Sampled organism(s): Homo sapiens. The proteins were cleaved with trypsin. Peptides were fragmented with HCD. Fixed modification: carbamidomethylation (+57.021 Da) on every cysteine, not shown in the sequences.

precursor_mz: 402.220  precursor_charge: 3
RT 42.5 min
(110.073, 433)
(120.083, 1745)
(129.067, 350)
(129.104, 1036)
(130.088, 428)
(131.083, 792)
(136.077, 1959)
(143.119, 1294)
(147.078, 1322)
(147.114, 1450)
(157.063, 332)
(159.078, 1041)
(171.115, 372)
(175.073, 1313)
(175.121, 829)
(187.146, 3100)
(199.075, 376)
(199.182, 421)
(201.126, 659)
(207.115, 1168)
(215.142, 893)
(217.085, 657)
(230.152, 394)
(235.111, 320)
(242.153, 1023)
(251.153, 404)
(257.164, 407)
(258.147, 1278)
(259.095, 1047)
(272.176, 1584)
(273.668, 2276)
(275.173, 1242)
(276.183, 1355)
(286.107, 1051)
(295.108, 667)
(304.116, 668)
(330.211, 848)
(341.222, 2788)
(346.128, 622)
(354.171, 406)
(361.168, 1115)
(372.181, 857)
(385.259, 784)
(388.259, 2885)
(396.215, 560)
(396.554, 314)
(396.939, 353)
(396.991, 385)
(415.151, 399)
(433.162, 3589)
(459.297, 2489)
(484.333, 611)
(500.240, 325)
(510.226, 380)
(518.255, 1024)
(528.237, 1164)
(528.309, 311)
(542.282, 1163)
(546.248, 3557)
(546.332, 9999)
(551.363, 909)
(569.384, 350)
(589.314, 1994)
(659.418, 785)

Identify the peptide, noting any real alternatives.
SSEELLSALQK [0.99]

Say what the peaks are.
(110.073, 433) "?"
(120.083, 1745) "?"
(129.067, 350) "?"
(129.104, 1036) "y1-H2O"
(130.088, 428) "y1-NH3"
(131.083, 792) "internal SA-CO"
(136.077, 1959) "?"
(143.119, 1294) "?"
(147.078, 1322) "a2"
(147.114, 1450) "y1"
(157.063, 332) "b2-H2O"
(159.078, 1041) "internal SA"
(171.115, 372) "?"
(175.073, 1313) "b2"
(175.121, 829) "?"
(187.146, 3100) "?"
(199.075, 376) "internal SE-H2O"
(199.182, 421) "?"
(201.126, 659) "internal LS"
(207.115, 1168) "?"
(215.142, 893) "?"
(217.085, 657) "internal SE"
(230.152, 394) "y4++"
(235.111, 320) "?"
(242.153, 1023) "internal LQ"
(251.153, 404) "?"
(257.164, 407) "y2-H2O"
(258.147, 1278) "y2-NH3"
(259.095, 1047) "internal EE"
(272.176, 1584) "?"
(273.668, 2276) "y5++"
(275.173, 1242) "y2"
(276.183, 1355) "?"
(286.107, 1051) "b3-H2O"
(295.108, 667) "?"
(304.116, 668) "b3"
(330.211, 848) "y6++"
(341.222, 2788) "?"
(346.128, 622) "internal SEE"
(354.171, 406) "internal EEL-H2O"
(361.168, 1115) "?"
(372.181, 857) "internal EEL"
(385.259, 784) "?"
(388.259, 2885) "y3"
(396.215, 560) "precursor-H2O+++"
(396.554, 314) "?"
(396.939, 353) "?"
(396.991, 385) "?"
(415.151, 399) "b4-H2O"
(433.162, 3589) "b4"
(459.297, 2489) "y4"
(484.333, 611) "?"
(500.240, 325) "?"
(510.226, 380) "?"
(518.255, 1024) "a5"
(528.237, 1164) "b5-H2O"
(528.309, 311) "?"
(542.282, 1163) "?"
(546.248, 3557) "b5"
(546.332, 9999) "y5"
(551.363, 909) "?"
(569.384, 350) "?"
(589.314, 1994) "?"
(659.418, 785) "y6"

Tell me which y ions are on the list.
y1, y2, y3, y4, y5 and y6.

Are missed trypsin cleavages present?
Zero.

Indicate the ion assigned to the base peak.
For m/z 546.332, the assignment is y5: the last 5 residues (SALQK), charge 1+.